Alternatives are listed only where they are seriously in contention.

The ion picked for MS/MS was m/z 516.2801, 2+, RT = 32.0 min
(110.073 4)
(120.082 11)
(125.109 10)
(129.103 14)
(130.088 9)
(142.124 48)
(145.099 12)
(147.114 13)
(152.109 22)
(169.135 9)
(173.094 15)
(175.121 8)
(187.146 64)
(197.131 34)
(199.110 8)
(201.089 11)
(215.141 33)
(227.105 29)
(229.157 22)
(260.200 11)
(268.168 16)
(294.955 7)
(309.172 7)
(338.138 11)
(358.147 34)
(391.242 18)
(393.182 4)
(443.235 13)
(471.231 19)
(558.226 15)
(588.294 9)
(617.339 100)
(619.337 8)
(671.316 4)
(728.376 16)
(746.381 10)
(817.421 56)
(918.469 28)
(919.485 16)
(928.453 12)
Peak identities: [(129.103, "y1-H2O"), (130.088, "y1-NH3"), (145.099, "int. TA-CO"), (147.114, "y1"), (173.094, "int. TA"), (187.146, "a2"), (197.131, "b2-H2O"), (199.110, "int. EP-CO"), (201.089, "int. AE"), (215.141, "b2"), (227.105, "int. EP"), (260.200, "y2"), (268.168, "b3-H2O"), (309.172, "y5²⁺"), (358.147, "int. PEM"), (391.242, "y3"), (471.231, "int. PEMI"), (617.339, "y5"), (728.376, "y6-H2O"), (746.381, "y6"), (817.421, "y7"), (918.469, "y8")]
Candidate peptides:
1. LTAEPEMIK [99%]
Chemical formula: C45H78N10O15S | Matched intensity: 70% | Taxon: Homo sapiens | Order not shown by the fragments: P5-E6

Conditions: Organism of origin: Homo sapiens. Fragmentation: HCD.